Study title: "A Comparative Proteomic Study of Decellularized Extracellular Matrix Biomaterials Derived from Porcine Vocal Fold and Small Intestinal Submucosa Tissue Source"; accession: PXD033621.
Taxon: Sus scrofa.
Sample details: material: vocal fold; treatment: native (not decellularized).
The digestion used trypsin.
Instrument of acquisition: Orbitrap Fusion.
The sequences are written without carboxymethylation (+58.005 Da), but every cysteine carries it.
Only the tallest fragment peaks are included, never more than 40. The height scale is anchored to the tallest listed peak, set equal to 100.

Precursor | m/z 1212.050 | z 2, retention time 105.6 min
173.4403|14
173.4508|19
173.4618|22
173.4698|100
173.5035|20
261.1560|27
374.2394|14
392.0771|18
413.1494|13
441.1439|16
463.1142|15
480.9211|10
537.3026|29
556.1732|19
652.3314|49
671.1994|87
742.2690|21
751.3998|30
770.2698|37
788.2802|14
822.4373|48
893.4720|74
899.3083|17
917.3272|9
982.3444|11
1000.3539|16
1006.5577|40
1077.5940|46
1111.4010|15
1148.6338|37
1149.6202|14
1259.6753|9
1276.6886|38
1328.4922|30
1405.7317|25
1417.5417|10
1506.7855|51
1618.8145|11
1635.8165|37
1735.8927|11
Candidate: EPACDDVETEQAALAAVDYINK
Chance of being right: 0.99
Runners-up: none found
Matched intensity: 75% | Cleavages seen: 14 of 21 | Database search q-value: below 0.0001
Assigned peaks:
y2	261.16
y3	374.24
CDD internal	392.08
b4-H2O	441.14
ACDD internal	463.11
y4	537.30
b5-H2O	556.17
y5	652.33
b6-H2O	671.20
y6	751.40
b7-H2O	770.27
b7	788.28
y7	822.44
y8	893.47
b8-H2O	899.31
b8	917.33
b9-H2O	1000.35
y9	1006.56
y10	1077.59
y11	1148.63
y12-NH3	1259.68
y12	1276.69
b12-H2O	1328.49
y13	1405.73
b13	1417.54
y14	1506.79
y15	1635.82